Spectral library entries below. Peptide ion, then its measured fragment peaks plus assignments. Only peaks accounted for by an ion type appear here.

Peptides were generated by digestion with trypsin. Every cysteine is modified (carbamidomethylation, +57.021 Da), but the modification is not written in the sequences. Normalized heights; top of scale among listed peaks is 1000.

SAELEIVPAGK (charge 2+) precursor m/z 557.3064
260.120,57 "a3"
288.115,360 "b3"
354.160,343 "internal-ELE-H2O"
372.171,151 "internal-ELE"
372.218,1000 "y4"
373.201,45 "a4"
401.197,113 "b4"
439.251,96 "internal-EIVP"
471.284,310 "y5"
530.238,361 "b5"
584.371,535 "y6"
643.327,58 "b6"
713.411,653 "y7"
826.497,425 "y8"
955.543,157 "y9"
ID confidence: almost certain, 99%

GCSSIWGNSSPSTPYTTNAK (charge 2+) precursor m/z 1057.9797
305.087,10 "b3"
374.105,10 "b4-H2O"
392.115,18 "b4"
433.247,12 "y4"
487.191,61 "b5-H2O"
505.203,53 "b5"
534.280,11 "y5"
663.284,21 "a6"
673.271,30 "b6-H2O"
691.281,49 "b6"
794.401,126 "y7"
862.352,29 "b8"
895.446,16 "y8"
949.382,18 "b9"
1018.407,32 "b10-H2O"
1036.409,46 "b10"
1079.543,45 "y10"
1253.590,11 "y12"
1610.716,27 "y15"
2114.941,1000 "prec"
ID confidence: highly likely, 90%

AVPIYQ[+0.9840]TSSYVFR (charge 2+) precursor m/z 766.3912
322.184,24 "y2"
374.203,15 "internal-PIY"
503.247,61 "internal-PIYQ[+0.9840]"
584.313,30 "y4"
604.290,16 "internal-PIYQ[+0.9840]T"
671.347,27 "y5"
672.324,19 "y11-H2O++"
672.834,68 "y11-NH3++"
681.334,520 "y11++"
758.380,82 "y6"
859.431,49 "y7"
1361.664,1000 "y11"
ID confidence: highly likely, 95%

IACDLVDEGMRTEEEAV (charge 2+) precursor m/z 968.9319
460.181,58 "b4"
545.272,65 "a5"
573.262,73 "b5"
672.329,125 "b6"
787.363,51 "b7"
833.398,64 "y7"
874.891,18 "b15++"
901.376,14 "b16-H2O++"
910.377,20 "b16++"
916.409,36 "b8"
1021.460,77 "y9"
1265.525,34 "y11"
1734.719,37 "y15-H2O"
1748.728,146 "b15"
1819.777,177 "b16"
1936.853,1000 "prec"
ID confidence: almost certain, 99%